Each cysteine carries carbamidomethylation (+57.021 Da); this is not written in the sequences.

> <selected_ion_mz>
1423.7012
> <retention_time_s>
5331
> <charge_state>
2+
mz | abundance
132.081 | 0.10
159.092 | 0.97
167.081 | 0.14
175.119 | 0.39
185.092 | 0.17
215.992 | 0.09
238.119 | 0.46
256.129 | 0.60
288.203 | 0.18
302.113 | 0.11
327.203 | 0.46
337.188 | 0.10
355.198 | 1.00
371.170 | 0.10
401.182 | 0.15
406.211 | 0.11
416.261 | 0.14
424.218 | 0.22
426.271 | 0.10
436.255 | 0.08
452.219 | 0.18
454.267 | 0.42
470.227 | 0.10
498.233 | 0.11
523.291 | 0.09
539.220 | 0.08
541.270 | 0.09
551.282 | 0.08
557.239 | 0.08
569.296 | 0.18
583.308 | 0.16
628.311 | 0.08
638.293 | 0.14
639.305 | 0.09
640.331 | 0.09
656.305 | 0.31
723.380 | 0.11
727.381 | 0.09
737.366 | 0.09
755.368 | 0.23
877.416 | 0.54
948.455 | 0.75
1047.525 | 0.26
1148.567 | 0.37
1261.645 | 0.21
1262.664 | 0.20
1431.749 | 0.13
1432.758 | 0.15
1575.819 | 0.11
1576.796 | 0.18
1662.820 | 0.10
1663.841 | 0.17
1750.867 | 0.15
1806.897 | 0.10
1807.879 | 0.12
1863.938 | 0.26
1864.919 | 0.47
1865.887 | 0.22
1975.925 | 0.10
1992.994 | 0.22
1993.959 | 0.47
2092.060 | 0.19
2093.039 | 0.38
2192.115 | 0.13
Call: VDWPSAVVEGGSSGSGLLTVAGD[Dehydrated]GSYQLR, 85%
Elemental formula: C124H192N34O43
Monoisotopic mass: 2845.3883 Da
Precursor mass error: -0.1 ppm
Bonds covered: 19 of 28
Fragment ions: imm W 159.092 | int(PS-H2O) 167.081 | y(1) 175.119 | int(PS) 185.092 | int(PSA-H2O) 238.119 | int(PSA) 256.129 | y(2) 288.203 | int(DW) 302.113 | int(PSAV) 355.198 | int(WPS) 371.170 | b(3) 401.182 | y(3) 416.261 | int(PSAVV) 454.267 | b(4) 498.233 | int(PSAVVE) 583.308 | a(6) 628.311 | b(6)-H2O 638.293 | b(6) 656.305 | y(6) 723.380 | a(7) 727.381 | b(7)-H2O 737.366 | b(7) 755.368 | y(8) 877.416 | y(9) 948.455 | y(10) 1047.525 | y(11) 1148.567 | y(12) 1261.645 | y(14) 1431.749 | y(14) isotope 1432.758 | y(16) 1575.819 | y(17) 1662.820 | y(19) 1806.897 | y(20) 1863.938 | y(21)-NH3 1975.925 | y(21) 1992.994 | y(22) 2092.060

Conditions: The protease here was trypsin. Which instrument? Q Exactive HF.